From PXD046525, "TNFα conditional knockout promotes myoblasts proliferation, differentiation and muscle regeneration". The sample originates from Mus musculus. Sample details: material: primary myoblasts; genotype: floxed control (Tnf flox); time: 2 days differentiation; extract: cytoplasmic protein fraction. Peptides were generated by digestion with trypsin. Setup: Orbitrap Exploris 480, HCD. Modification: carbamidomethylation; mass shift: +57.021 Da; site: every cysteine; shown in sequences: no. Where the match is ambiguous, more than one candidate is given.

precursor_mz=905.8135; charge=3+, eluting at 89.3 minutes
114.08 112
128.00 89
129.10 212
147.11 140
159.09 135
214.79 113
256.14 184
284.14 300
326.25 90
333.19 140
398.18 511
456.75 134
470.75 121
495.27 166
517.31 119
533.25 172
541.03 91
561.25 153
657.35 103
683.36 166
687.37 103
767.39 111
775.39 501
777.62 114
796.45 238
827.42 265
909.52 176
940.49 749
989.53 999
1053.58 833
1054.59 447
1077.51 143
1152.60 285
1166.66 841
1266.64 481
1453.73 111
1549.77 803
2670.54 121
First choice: KEPLGACAIIIPWNYPLMMLAWK - fairly confident, 90%
PTMs: only the fixed ones
Theoretical neutral mass: 2714.4151 Da
Matched intensity: 76%
Backbone bonds with an ion: 10 of 22
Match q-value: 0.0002
Source protein: Mitochondrial 10-formyltetrahydrofolate dehydrogenase (Aldh1l2, Q8K009)
Protein's organism: Mus musculus
Measured neutral mass: 2714.419 Da
Identified fragments:
114.08 112 ?
128.00 89 ?
129.10 212 y(1)-H2O
147.11 140 y(1)
159.09 135 immonium W
214.79 113 ?
256.14 184 int(PW-CO)
284.14 300 int(PW)
326.25 90 ?
333.19 140 y(2)
398.18 511 int(PWN)
456.75 134 ?
470.75 121 b(9)²⁺
495.27 166 y(8)²⁺
517.31 119 y(4)
533.25 172 ?
541.03 91 ?
561.25 153 int(PWNY)
657.35 103 int(PLMMLA)
683.36 166 ?
687.37 103 ?
767.39 111 ?
775.39 501 y(12)²⁺
777.62 114 ?
796.45 238 ?
827.42 265 b(8)
909.52 176 ?
940.49 749 b(9)
989.53 999 y(8)
1053.58 833 b(10)
1054.59 447 ?
1077.51 143 ?
1152.60 285 y(9)
1166.66 841 b(11)
1266.64 481 y(10)
1453.73 111 ?
1549.77 803 y(12)
2670.54 121 ?